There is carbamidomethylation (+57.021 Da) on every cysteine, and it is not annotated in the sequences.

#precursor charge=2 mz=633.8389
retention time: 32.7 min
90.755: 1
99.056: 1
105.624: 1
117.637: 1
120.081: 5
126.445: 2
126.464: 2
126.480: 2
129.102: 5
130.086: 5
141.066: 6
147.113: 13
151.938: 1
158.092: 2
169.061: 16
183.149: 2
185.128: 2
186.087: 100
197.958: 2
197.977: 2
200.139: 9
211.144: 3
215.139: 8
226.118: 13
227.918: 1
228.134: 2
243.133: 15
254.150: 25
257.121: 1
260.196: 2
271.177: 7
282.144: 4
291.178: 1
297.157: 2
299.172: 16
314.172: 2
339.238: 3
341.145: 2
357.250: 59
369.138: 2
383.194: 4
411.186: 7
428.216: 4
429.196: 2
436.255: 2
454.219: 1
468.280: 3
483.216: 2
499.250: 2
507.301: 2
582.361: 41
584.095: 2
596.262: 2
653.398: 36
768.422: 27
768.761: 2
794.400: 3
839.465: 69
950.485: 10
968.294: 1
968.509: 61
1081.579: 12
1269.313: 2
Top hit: ANIEADAPQPLK (confidence 0.99)
Mods: none
Formula: C55H91N15O19
Precursor mass error: +1.3 ppm
Matched intensity: 88%
From protein: DUF8035 domain-containing protein (SMACR_07878, A0A8S8ZGK2)
Precursor neutral mass: 1265.663 Da
Peak labels:
y1-H2O+	129.10
y1-NH3+	130.09
y1+	147.11
a2+	158.09
b2-NH3+	169.06
internal PL-CO	183.15
b2+	186.09
internal NI-CO	200.14
internal PL	211.14
internal IE-CO	215.14
internal PQ	226.12
internal NI	228.13
internal IE	243.13
y2+	260.20
a3+	271.18
b3-NH3+	282.14
internal APQ	297.16
b3+	299.17
internal IEA	314.17
y3-H2O+	339.24
y3+	357.25
b4-NH3+	411.19
b4+	428.22
internal IEAD	429.20
internal PQPL	436.26
y4-NH3+	468.28
b5+	499.25
y5+	582.36
b6-H2O+	596.26
y6+	653.40
y7+	768.42
y8+	839.47
y9-H2O+	950.49
y9+	968.51
y10+	1081.58

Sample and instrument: Species sampled: Sordaria macrospora. Recorded for this sample: strain: R19027 (wild type); genotype: wild type; genome: PRJNA391581; material: mycelium; time: 7 days; medium: BMM liquid medium; method: trypsin digestion, pH 8. Digested with trypsin.